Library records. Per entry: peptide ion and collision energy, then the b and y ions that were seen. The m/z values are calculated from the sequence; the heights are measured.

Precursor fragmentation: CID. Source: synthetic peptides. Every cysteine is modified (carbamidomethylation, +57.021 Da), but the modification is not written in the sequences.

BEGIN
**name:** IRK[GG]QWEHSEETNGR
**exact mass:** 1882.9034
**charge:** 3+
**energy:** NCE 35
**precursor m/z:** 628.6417
622.768 (100.00)[y10++] 546.789 (68.02)[b7++] 792.348 (54.00)[y7] 590.305 (52.98)[b8++] 705.316 (29.00)[y6]
576.274 (28.00)[y5] 465.207 (25.00)[y8++] 955.511 (21.00)[b6] 447.231 (16.00)[y4] 929.407 (15.00)[y8]
826.468 (11.00)[b5] 719.347 (10.00)[b10++] 654.826 (8.00)[b9++] 807.866 (7.00)[y12++] 826.892 (7.00)[b12++]
855.403 (7.00)[b13++] 640.389 (6.00)[b4] 769.871 (6.00)[b11++] 512.330 (5.00)[b3] 529.729 (5.00)[y9++]
478.259 (4.00)[b6++] 885.917 (3.00)[y13++] 270.192 (2.00)[b2] 346.183 (2.00)[y3] 413.738 (2.00)[b5++]
1058.450 (2.00)[y9] 232.140 (1.00)[y2] 686.797 (1.00)[y11++]
END

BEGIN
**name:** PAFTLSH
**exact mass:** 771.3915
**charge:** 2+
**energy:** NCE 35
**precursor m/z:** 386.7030
604.309 (100.00)[y5] 169.097 (38.99)[b2] 675.346 (27.00)[y6] 156.077 (24.00)[y1] 457.241 (23.00)[y4]
316.166 (11.00)[b3] 356.193 (11.00)[y3] 243.109 (9.00)[y2] 617.329 (8.00)[b6] 417.213 (4.00)[b4]
530.297 (3.00)[b5] 302.658 (1.00)[y5++] 338.177 (1.00)[y6++]
END

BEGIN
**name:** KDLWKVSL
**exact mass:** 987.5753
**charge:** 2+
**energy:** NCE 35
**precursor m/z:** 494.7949
860.488 (100.00)[y7] 632.377 (70.02)[y5] 219.134 (54.98)[y2] 770.456 (52.98)[b6] 745.461 (50.98)[y6]
671.388 (34.01)[b5] 429.248 (33.01)[b7++] 446.297 (31.01)[y4] 543.293 (29.00)[b4] 244.129 (18.01)[b2]
357.213 (17.00)[b3] 385.732 (11.00)[b6++] 857.488 (9.00)[b7] 318.202 (7.00)[y3] 373.234 (3.00)[y6++]
316.692 (2.00)[y5++] 272.150 (1.00)[b4++] 336.197 (1.00)[b5++]
END